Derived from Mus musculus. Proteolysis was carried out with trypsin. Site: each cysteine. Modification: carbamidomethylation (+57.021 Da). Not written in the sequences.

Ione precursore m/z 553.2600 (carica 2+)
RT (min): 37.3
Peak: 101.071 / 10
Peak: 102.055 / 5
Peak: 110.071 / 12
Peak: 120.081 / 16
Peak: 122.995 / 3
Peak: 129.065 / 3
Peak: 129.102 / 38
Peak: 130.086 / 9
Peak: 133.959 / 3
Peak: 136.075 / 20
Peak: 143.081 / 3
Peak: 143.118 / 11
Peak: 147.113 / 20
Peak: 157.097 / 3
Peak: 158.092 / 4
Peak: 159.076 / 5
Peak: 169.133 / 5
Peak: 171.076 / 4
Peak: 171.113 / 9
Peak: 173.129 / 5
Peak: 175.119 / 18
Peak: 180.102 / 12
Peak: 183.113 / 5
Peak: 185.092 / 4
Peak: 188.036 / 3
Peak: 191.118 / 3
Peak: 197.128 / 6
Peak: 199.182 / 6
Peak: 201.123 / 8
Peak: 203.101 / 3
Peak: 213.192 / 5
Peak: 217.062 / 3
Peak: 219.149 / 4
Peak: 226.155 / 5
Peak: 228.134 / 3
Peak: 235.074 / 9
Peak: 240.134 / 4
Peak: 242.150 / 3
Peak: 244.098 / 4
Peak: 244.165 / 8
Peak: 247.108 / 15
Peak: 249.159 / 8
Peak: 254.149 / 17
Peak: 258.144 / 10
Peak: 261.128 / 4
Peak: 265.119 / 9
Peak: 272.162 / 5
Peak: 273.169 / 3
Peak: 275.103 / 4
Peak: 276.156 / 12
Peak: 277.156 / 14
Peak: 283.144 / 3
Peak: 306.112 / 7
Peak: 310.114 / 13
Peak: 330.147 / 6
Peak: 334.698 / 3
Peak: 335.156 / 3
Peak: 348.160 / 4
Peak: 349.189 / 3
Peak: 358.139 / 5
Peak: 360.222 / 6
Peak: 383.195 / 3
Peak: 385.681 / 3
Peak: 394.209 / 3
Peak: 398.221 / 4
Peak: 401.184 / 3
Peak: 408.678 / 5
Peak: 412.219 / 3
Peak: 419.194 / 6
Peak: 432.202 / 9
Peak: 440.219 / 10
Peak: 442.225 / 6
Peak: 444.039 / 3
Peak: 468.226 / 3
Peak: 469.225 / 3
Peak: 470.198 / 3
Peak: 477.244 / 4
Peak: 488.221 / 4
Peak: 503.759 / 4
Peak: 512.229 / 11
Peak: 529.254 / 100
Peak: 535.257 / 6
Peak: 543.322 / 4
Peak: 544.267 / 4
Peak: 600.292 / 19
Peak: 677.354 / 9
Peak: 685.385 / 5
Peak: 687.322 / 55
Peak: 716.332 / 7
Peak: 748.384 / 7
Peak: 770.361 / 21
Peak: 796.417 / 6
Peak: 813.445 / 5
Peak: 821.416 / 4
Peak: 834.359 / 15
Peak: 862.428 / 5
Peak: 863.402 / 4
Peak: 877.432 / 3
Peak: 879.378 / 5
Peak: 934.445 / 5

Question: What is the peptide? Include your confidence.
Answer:
* ASLM[Oxidation]SAPPCR - 99%

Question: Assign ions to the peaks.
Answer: 175.119 = y1 | 432.202 = y3 | 529.254 = y4 | 600.292 = y5 | 687.322 = y6 | 834.359 = y7 | 159.076 = b2 | 272.162 = b3 | 419.194 = b4 | 158.092 = y1-NH3 | 512.229 = y4-NH3 | 770.361 = y7-CH4SO | 408.678 = y7-H2O^2+ | 254.149 = b3-H2O | 401.184 = b4-H2O | 488.221 = b5-H2O | 244.165 = a3 | 306.112 = int(M[Oxidation]SA) | 330.147 = int(SLM[Oxidation]-H2O) | 348.160 = int(SLM[Oxidation])

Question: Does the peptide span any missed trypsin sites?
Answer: None were missed.

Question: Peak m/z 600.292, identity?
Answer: m/z 600.292 is y5: the last 5 residues (APPCR), charge 1+.